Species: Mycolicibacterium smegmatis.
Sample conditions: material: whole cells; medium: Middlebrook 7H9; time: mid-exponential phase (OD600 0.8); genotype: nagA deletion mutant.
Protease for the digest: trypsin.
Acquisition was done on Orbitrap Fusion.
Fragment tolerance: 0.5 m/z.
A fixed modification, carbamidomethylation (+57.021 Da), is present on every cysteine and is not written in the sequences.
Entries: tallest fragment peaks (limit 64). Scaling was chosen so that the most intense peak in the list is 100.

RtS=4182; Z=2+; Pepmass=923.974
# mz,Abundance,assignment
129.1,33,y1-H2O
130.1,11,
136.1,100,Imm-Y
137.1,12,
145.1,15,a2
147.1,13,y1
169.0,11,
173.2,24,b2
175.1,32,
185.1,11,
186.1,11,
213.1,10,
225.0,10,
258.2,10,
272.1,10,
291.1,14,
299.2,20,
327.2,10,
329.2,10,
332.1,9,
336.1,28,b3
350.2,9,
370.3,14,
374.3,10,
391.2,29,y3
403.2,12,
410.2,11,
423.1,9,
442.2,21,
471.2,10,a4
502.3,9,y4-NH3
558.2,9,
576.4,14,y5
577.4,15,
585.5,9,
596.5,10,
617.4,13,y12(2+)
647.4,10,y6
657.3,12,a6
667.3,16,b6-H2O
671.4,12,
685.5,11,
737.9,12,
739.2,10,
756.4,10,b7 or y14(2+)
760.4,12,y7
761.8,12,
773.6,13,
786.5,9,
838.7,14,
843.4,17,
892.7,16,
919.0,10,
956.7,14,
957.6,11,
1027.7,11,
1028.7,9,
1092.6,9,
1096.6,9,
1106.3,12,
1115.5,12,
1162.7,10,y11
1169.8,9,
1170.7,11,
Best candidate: TAYYDAAALM[Oxidation]LAGKPFK
Certainty: 99%
Also possible: none in contention
Modifications: oxidation on M10
Monoisotopic mass: 1845.9335 Da
Backbone bonds with an ion: 9 of 16
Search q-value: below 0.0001
Organism: Mycolicibacterium smegmatis
Measured neutral mass: 1845.933 Da